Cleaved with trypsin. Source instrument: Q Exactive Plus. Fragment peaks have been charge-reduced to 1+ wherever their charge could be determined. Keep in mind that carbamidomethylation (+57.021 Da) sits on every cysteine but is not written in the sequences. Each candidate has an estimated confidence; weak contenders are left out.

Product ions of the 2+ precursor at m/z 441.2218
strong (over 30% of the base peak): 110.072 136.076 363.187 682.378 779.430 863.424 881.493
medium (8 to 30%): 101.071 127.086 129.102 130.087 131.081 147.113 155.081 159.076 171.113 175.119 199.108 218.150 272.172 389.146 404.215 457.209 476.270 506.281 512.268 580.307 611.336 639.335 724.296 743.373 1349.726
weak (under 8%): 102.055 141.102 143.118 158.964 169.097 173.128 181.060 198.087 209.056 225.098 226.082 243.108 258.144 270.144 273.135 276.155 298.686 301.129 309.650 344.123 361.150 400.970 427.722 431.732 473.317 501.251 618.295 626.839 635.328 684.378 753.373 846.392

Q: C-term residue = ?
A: Lysine, i.e. K.

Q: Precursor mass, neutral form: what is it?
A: 880.429 Da, i.e. (m/z − 1.00728) × 2.

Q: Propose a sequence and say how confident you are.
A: {"QNYLSEK": 0.99}

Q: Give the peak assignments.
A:
* 363.19 = y3
* 136.08 = imm Y
* 147.11 = y1
* 129.10 = y1-H2O
* 476.27 = y4
* 639.34 = y5
* 130.09 = y1-NH3
* 389.15 = b3-NH3
* 101.07 = a1
* 226.08 = b2-NH3
* 258.14 = y2-H2O
* 276.16 = y2
* 753.37 = y6
* 243.11 = b2
* 225.10 = b2-H2O
* 102.06 = imm E